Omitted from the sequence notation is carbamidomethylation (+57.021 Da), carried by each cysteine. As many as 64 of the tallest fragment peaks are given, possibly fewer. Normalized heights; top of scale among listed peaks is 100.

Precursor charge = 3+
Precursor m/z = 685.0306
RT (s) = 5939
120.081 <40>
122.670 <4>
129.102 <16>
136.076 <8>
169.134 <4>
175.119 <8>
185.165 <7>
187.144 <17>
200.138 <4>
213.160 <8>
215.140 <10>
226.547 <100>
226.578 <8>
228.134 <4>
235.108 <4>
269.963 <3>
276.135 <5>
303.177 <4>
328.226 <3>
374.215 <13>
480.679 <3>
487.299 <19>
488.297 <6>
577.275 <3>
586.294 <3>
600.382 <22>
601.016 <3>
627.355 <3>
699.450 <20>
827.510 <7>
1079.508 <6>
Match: TILGFM[+15.9949]GVEDFQVILAQR (confident)
Calculated mass: 2052.0714 Da; Mass error: -0.7 ppm; Share of listed intensity explained: 54%; Cleavages seen: 10 of 17; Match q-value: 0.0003; Precursor neutral mass: 2052.070 Da
Marked peaks:
  120.081 F immonium
  600.382 y5
  699.450 y6
  487.299 y4
  187.144 a2
  374.215 y3
  215.140 b2
  175.119 y1
  213.160 internal VI
  185.165 internal VI-CO
  827.510 y7
  1079.508 b10
  276.135 internal FQ
  228.134 internal QV
  200.138 internal QV-CO
  303.177 y2
  328.226 b3

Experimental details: Organism(s): Fervidobacterium changbaicum. Sample conditions: strain: CBS-1; genome: CP026721. Peptides were generated by digestion with trypsin. Measurements were performed with Orbitrap Exploris 480 as the instrument.